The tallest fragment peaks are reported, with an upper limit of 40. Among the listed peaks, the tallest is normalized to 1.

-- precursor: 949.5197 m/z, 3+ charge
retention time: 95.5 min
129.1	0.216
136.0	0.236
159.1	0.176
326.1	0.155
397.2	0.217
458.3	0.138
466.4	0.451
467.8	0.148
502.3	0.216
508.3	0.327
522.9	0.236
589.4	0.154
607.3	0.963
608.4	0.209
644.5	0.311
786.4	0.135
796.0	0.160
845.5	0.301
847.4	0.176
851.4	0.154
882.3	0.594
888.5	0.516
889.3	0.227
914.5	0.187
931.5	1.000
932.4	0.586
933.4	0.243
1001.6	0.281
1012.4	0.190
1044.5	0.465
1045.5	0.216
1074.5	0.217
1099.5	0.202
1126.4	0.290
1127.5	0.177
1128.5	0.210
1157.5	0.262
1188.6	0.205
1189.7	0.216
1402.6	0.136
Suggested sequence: HTGLVVPLDAANVDTDAIIPK[Carbamyl]QFLQK
Confidence: possible, 40%
Next best: none of these (possible, 60%)
Measured neutral mass: 2845.537 Da
Interpreted peaks: [(931.5, "y7"), (466.4, "y7^2"), (1044.5, "y8"), (522.9, "y8^2"), (1157.5, "y9"), (851.4, "y23^3"), (508.3, "b5"), (607.3, "b6"), (502.3, "b10^2"), (1074.5, "b11"), (1188.6, "b12"), (644.5, "b13^2"), (1402.6, "b14"), (845.5, "b17^2"), (129.1, "y1-H2O"), (589.4, "b6-H2O"), (914.5, "b9-H2O or y7-NH3"), (608.4, "b6 M+1"), (1045.5, "y8 M+1")]

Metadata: Peptides were generated by digestion with trypsin. Acquired on Orbitrap Fusion with HCD. MS2 resolution: low (0.5 m/z tolerance).